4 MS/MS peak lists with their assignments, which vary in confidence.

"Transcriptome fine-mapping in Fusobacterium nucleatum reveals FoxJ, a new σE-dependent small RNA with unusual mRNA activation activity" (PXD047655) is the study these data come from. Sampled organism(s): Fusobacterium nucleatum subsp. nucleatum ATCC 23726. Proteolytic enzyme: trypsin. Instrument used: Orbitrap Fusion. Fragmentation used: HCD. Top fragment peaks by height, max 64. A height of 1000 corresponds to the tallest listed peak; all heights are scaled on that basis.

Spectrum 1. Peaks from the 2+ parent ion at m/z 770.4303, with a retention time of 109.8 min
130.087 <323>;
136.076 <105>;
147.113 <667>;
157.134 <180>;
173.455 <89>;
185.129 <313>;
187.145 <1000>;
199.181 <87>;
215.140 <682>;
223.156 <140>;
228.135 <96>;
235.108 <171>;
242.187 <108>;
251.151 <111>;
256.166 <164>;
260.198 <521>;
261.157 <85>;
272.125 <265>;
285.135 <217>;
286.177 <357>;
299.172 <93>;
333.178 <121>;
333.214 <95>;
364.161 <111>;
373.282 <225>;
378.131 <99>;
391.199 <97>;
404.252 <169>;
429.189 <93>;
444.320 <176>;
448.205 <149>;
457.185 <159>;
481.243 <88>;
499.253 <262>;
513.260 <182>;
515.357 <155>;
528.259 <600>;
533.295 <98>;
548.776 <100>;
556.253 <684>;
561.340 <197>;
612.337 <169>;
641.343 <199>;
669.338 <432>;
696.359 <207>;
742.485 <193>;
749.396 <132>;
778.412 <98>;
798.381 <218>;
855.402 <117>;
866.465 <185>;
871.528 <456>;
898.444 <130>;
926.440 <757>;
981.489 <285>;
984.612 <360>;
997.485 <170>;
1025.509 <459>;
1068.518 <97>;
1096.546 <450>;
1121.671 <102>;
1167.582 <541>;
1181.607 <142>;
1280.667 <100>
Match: VGDFHIEGAVAALLK
Probability: 0.99
Error: +0.2 ppm
Matched peaks: y1 at 147.113, y2 at 260.198, y3 at 373.282, y4 at 444.320, y5 at 515.357, y8 at 742.485, y9 at 871.528, y10 at 984.612, y11 at 1121.671, y11++ at 561.340, b3 at 272.125, b5 at 556.253, b6 at 669.338, b7 at 798.381, b8 at 855.402, b9 at 926.440, b10 at 1025.509, b10++ at 513.260, b11 at 1096.546, b11++ at 548.776, b12 at 1167.582, b13 at 1280.667, y1-NH3 at 130.087, y2-H2O at 242.187, a5 at 528.259, a6 at 641.343, a9 at 898.444, int(AL-CO) at 157.134, int(AL) at 185.129, int(HI-CO) at 223.156, int(GAV) at 228.135, int(HI) at 251.151, int(AAL) at 256.166, int(FH) at 285.135, int(GAVA) at 299.172, int(GDFH) at 457.185
Another precursor seems to contribute: TLAASIDGIYEASVK/2 at m/z 769.41, with b2 at 215.140, b3 at 286.177, y3 at 333.214, y4 at 404.252, y5 at 533.295, y6 at 696.359, y8 at 866.465, y9 at 981.489, y11 at 1181.607

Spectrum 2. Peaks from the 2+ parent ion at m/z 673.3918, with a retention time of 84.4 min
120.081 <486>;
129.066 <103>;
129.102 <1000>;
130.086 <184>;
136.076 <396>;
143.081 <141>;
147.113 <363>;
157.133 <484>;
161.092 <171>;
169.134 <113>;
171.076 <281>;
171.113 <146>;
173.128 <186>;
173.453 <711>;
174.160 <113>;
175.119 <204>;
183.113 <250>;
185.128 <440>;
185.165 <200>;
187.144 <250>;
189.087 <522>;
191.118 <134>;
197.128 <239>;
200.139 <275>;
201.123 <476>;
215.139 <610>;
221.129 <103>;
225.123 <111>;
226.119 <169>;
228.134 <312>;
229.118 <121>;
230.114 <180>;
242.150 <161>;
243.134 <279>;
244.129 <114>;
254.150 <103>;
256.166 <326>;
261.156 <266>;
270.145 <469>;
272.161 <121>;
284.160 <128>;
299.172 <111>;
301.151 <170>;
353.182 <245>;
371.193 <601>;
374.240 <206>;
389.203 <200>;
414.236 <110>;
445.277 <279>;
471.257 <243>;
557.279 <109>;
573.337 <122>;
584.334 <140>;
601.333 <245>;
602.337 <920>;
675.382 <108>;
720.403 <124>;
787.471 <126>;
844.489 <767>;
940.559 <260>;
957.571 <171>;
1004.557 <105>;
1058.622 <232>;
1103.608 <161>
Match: STVTIGLTQALNK
Probability: 0.99
Error: +5.8 ppm
Matched peaks: y1 at 147.113, y2 at 261.156, y3 at 374.240, y4 at 445.277, y5 at 573.337, y7 at 787.471, y8 at 844.489, y9 at 957.571, y10 at 1058.622, b2 at 189.087, b4 at 389.203, y1-H2O at 129.102, y1-NH3 at 130.086, y2-NH3 at 244.129, y8-NH3++ at 414.236, b2-H2O at 171.076, b3-H2O at 270.145, b4-H2O at 371.193, a2 at 161.092, int(TIG-H2O) at 254.150, int(TIG) at 272.161, int(ALN) at 299.172, int(TQA) at 301.151

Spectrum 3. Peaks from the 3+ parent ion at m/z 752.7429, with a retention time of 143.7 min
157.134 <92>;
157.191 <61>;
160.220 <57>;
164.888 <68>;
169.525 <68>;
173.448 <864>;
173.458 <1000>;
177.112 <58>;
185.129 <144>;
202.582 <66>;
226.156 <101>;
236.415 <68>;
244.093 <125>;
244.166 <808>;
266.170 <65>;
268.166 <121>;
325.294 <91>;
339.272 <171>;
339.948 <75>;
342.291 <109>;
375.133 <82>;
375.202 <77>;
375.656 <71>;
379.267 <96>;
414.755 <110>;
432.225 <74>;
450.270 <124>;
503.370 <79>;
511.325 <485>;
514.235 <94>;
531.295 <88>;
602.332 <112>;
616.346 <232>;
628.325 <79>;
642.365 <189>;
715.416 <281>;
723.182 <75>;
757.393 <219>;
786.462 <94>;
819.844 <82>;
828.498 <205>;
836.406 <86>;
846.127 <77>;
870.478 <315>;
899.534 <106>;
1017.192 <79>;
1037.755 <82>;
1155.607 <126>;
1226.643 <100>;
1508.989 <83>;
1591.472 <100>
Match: LAVGAGFVIAMAGDIIDMPGLPK
Probability: 0.99
Error: +0.5 ppm
Matched peaks: y2 at 244.166, y5 at 511.325, y6 at 642.365, y7 at 757.393, y8 at 870.478, y11 at 1155.607, y12 at 1226.643, b2 at 185.129, b7 at 616.346, b8 at 715.416, b9 at 828.498, b10 at 899.534, y2-H2O at 226.156, a2 at 157.134, int(AGD) at 244.093, int(PGL) at 268.166, int(MAGD) at 375.133, int(AGFV) at 375.202

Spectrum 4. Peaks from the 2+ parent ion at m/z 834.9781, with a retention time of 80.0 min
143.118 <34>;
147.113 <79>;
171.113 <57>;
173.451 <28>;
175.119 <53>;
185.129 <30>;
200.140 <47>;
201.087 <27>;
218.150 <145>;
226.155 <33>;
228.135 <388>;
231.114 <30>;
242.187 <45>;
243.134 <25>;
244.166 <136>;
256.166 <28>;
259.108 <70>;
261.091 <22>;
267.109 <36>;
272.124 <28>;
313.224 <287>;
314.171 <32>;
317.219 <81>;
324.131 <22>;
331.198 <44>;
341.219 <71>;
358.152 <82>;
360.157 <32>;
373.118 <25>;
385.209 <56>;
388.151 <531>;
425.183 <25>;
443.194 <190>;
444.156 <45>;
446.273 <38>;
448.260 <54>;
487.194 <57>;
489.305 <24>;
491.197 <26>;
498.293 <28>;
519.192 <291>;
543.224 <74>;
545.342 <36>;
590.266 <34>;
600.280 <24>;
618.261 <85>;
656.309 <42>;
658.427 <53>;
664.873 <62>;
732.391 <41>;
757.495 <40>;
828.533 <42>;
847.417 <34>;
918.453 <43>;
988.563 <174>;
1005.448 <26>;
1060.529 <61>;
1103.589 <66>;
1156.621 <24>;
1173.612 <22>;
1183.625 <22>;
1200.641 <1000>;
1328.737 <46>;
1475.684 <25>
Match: LGGLKPDC[+57.0215]AVIVATVR
Probability: 0.50
Other candidates: LGGIKPDC[+57.0215]AVIVATVR (0.50)
These differ only by I and L, which have the same mass.
Matched peaks for the leading candidate: y1 at 175.119, y4 at 446.273, y5 at 545.342, y6 at 658.427, y7 at 757.495, y8 at 828.533, y9 at 988.563, y10 at 1103.589, y11 at 1200.641, y12 at 1328.737, y12++ at 664.873, b2 at 171.113, b3 at 228.135, b4 at 341.219, y11-NH3 at 1183.625, a2 at 143.118, a3 at 200.140, a4 at 313.224, int(KP) at 226.155, int(LK) at 242.187, int(PDC[+57.0215]) at 373.118, int(PDC[+57.0215]A) at 444.156, int(PDC[+57.0215]AV) at 543.224, int(PDC[+57.0215]AVI) at 656.309